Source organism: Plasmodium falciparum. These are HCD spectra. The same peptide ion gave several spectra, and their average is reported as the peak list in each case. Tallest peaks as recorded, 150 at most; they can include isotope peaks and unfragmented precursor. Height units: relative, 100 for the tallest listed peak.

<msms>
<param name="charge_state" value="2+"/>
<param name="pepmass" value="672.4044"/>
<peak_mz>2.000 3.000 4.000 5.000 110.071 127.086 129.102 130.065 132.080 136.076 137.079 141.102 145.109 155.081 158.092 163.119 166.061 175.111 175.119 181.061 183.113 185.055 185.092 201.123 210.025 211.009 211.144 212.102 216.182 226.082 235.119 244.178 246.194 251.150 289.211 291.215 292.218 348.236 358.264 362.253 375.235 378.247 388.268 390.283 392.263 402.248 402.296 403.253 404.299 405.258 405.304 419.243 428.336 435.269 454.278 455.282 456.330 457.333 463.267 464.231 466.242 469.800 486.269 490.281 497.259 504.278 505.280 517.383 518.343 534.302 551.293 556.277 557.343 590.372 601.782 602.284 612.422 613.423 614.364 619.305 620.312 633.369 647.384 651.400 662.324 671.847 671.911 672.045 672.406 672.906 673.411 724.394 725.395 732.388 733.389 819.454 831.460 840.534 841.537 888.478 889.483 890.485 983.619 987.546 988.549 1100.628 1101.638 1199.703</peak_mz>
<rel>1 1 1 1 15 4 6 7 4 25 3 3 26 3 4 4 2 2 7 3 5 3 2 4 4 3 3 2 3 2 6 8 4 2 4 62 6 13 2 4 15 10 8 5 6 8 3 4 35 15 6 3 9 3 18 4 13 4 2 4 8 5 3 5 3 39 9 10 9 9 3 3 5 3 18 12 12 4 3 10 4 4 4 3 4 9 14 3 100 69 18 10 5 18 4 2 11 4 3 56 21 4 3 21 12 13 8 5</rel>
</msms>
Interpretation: [iTRAQ4plex]-VLVGVIDESLR
P(correct): 99%
Alternatives: n/a
PTMs: an iTRAQ 4-plex tag on the N-terminus
Molecular formula: C57[13C]3H106N15[15N]O18
Backbone bonds with an ion: 9 of 10
Stretches of unproven order: S9-L10
What each peak is: 672.41 precursor^2 | 672.91 precursor^2 13C | 888.48 y8 | 504.28 y4 | 145.11 whole tag | 987.55 y9 | 889.48 y8 13C | 673.41 precursor^2 13C2 | 732.39 y6 | 375.24 y3 | 1100.63 y10 | 456.33 b3 | 612.42 b5 | 988.55 y9 13C | 831.46 y7 | 619.31 y5 | 428.34 a3 | 505.28 y4 13C | 244.18 b1 | 1101.64 y10 13C | 175.12 y1 | 890.49 y8 13C2 | 733.39 y6 13C | 620.31 y5 13C | 840.53 b7 | 613.42 b5 13C | 457.33 b3 13C | 158.09 y1-NH3 | 841.54 b7 13C | 486.27 y4-H2O | 216.18 a1